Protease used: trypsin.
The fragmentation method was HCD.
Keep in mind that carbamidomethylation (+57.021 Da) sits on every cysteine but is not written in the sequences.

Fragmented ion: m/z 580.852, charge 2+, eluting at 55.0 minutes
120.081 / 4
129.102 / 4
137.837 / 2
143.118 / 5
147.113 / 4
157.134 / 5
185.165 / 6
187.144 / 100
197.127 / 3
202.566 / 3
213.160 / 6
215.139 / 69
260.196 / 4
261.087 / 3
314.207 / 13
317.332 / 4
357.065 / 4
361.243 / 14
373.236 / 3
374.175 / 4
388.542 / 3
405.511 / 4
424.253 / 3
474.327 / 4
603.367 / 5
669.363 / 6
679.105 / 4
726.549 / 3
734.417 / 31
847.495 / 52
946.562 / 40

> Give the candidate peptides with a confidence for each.
TLVLMEITIK (0.99)

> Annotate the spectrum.
147.113  y1
260.196  y2
361.243  y3
474.327  y4
603.367  y5
734.417  y6
847.495  y7
424.253  y7 2+
946.562  y8
215.139  b2
314.207  b3
129.102  y1-H2O
197.127  b2-H2O
669.363  b6-H2O
187.144  a2
185.165  internal LV-CO
213.160  internal LV
374.175  internal LME